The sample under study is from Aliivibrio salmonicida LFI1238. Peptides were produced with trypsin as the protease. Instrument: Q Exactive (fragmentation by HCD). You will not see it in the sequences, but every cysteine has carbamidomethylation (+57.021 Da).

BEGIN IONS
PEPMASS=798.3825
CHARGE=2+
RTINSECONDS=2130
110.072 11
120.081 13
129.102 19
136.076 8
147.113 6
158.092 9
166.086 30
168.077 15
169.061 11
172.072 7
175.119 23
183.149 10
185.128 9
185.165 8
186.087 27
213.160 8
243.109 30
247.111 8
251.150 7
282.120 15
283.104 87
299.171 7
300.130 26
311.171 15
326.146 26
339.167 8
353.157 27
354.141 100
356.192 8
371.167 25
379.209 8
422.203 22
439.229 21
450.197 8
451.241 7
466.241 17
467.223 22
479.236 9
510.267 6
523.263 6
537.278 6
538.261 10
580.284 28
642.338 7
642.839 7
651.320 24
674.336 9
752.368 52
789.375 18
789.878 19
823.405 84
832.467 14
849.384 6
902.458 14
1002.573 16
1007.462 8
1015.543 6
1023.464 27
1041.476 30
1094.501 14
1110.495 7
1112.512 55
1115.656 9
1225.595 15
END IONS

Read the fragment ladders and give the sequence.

Precursor: m/z 798.3825; charge: 2+; neutral mass: 1594.750 Da.

The y series goes from the C-terminus, and its starting value is water plus a proton (19.018):
y1 175.119: +156.101 = R
y3 379.209: +204.090 = a gap, perhaps F + G
y4 466.241: +87.032 = S
y5 523.263: +57.022 = G
y6 580.284: +57.021 = G
y7 651.320: +71.036 = A
y8 752.368: +101.048 = T
y9 823.405: +71.037 = A
y? 1041.476: +218.071 = a gap, perhaps A + M(+15.99), or M + S
y? 1112.512: +71.036 = A
y? 1225.595: +113.083 = L/I
The whole peptide (MH+) lies 370.16 above the last y ion, matching residues left unassigned

From the N-terminus, the b series, with one proton (1.007) as its origin:
b2 186.087: +185.080 = a gap, perhaps A + N, or G + Q
b3 300.130: +114.043 = N
b4 371.167: +71.037 = A

Reading, N- to C-terminus: (185.080 Da)NALA(218.071 Da)ATAGGS(204.090 Da)R (unresolved stretches are given as masses). Read L as L or I.

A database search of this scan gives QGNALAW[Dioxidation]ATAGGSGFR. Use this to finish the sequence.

185.080 Da is QG, whose residues add up to 185.080.
218.071 Da is W[Dioxidation], whose residues add up to 218.069.
204.090 Da is GF, whose residues add up to 204.090.
Peptide mass: 1594.749 Da (calculated).

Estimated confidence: 0.90
Fragment assignments: 175.119 y1; 379.209 y3; 466.241 y4; 523.263 y5; 580.284 y6; 651.320 y7; 752.368 y8; 823.405 y9; 1041.476 y10; 1112.512 y11; 1225.595 y12; 186.087 b2; 300.130 b3; 371.167 b4; 1023.464 y10-18; 1094.501 y11-18; 168.077 b2-18; 169.061 b2-17; 282.120 b3-18; 283.104 b3-17; 353.157 b4-18; 354.141 b4-17; 467.223 b5-17; 537.278 b6-18; 538.261 b6-17; 158.092 a2; 789.375 prec-18(2+); 172.072 internal GN; 185.128 internal AL; 243.109 internal GNA; 299.171 internal NAL; 356.192 internal GNAL; 120.081 Imm-F; 789.878 prec-18(2+) isotope